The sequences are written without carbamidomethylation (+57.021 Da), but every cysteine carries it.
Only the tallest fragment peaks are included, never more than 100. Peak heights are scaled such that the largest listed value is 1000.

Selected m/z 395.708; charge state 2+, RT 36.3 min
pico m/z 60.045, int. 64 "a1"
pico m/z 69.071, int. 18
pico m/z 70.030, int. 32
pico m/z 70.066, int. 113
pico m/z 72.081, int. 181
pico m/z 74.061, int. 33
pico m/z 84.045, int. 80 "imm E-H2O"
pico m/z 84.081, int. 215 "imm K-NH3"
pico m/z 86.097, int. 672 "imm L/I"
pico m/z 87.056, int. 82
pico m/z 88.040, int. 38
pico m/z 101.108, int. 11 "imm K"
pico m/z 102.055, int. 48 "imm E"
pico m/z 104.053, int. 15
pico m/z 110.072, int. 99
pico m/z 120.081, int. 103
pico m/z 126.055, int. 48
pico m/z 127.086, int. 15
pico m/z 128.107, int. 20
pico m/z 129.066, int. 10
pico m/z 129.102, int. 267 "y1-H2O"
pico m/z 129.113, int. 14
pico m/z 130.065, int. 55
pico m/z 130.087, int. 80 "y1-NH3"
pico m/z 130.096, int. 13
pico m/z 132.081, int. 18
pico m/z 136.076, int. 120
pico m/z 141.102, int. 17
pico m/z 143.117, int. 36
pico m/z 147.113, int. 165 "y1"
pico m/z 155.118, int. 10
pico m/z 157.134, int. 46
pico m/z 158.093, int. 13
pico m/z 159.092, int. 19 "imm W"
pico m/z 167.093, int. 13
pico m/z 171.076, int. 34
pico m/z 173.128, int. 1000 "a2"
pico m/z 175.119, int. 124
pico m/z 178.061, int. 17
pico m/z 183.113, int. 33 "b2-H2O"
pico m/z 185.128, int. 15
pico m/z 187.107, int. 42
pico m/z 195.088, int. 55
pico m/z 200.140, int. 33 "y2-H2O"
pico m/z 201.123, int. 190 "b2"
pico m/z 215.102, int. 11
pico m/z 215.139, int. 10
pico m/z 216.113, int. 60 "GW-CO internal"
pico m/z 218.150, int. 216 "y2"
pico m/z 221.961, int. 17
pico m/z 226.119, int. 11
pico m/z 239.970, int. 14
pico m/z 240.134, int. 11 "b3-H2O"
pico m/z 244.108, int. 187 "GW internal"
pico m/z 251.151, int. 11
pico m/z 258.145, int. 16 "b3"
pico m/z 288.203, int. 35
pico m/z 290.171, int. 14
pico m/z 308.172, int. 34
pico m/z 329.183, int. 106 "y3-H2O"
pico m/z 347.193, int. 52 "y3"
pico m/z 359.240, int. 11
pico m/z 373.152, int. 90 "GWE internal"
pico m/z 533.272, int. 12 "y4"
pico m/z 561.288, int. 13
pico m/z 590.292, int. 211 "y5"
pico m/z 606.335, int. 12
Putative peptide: SLGWEAK
Probability correct: 0.99
Lower-ranked matches: n/a
Chemical formula: C36H55N9O11 | Theoretical neutral mass: 789.4021 Da | Share of listed intensity explained: 70% | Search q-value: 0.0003 | Organism: Dreissena polymorpha | Observed mass: 789.401 Da | Stretches of unproven order: S1-L2

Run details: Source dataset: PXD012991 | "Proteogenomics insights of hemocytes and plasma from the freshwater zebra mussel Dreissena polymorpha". Organism of origin: Dreissena polymorpha. Peptides were produced with trypsin as the protease. The peptides were measured on Q Exactive.